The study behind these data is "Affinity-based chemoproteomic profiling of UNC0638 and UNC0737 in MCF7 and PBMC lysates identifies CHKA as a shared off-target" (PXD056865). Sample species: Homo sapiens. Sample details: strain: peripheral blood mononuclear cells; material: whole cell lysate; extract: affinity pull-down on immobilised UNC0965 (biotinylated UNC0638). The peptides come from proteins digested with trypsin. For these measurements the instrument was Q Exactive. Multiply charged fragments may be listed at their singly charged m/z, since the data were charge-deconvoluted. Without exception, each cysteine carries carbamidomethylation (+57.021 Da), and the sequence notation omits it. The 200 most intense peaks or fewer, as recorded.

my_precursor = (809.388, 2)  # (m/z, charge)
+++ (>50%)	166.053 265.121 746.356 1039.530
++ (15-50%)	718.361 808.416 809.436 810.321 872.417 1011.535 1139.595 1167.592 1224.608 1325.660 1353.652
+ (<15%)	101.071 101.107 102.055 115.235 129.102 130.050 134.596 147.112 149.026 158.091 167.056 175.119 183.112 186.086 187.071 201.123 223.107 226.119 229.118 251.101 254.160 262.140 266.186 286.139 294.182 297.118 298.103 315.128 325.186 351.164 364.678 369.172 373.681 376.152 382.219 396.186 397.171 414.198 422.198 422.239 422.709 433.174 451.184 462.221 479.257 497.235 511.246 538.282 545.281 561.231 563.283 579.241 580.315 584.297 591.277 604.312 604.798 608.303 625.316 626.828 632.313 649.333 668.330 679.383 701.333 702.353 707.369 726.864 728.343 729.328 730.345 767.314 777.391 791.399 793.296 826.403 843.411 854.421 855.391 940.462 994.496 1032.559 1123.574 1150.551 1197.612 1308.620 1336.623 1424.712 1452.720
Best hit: RPQYSNPPVQGEVM(ox) (99%)
Chemical formula: C69H108N20O23S | Bonds covered: 12 of 13 | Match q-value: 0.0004 | Taxon: Homo sapiens | Neutral mass: 1616.761 Da | Order not shown by the fragments: R1-P2
What each peak is: 166.053 -> y1, 265.121 -> y2, 451.184 -> y4, 579.241 -> y5, 872.417 -> y8, 254.160 -> b2, 382.219 -> b3, 545.281 -> b4, 632.313 -> b5, 746.356 -> b6, 843.411 -> b7, 940.462 -> b8, 1039.530 -> b9, 1167.592 -> b10, 584.297 -> b10++, 1224.608 -> b11, 1353.652 -> b12, 1452.720 -> b13, 726.864 -> b13++, 201.123 -> y2-CH4SO, 376.152 -> y3-H2O, 433.174 -> y4-H2O, 561.231 -> y5-H2O, 808.416 -> y8-CH4SO, 855.391 -> y8-NH3, 728.343 -> b6-H2O, 729.328 -> b6-NH3, 462.221 -> b8-NH3++, 1150.551 -> b10-NH3, 1336.623 -> b12-NH3, 668.330 -> b12-H2O++, 718.361 -> a6, 1011.535 -> a9, 1139.595 -> a10, 1325.660 -> a12, 777.391 -> prec-CH4SO++, 158.091 -> internal-QG-CO, 186.086 -> internal-QG, 187.071 -> internal-GE, 223.107 -> internal-YS-CO, 226.119 -> internal-PQ, 229.118 -> internal-EV, 251.101 -> internal-YS, 286.139 -> internal-GEV, 294.182 -> internal-PPV, 297.118 -> internal-QGE-H2O, 315.128 -> internal-QGE, 325.186 -> internal-PVQ, 396.186 -> internal-SNPP, 414.198 -> internal-VQGE, 422.239 -> internal-PPVQ, 479.257 -> internal-PPVQG, 511.246 -> internal-PVQGE, 608.303 -> internal-PPVQGE, 101.071 -> immonium Q, 102.055 -> immonium E, 167.056 -> y1 isotope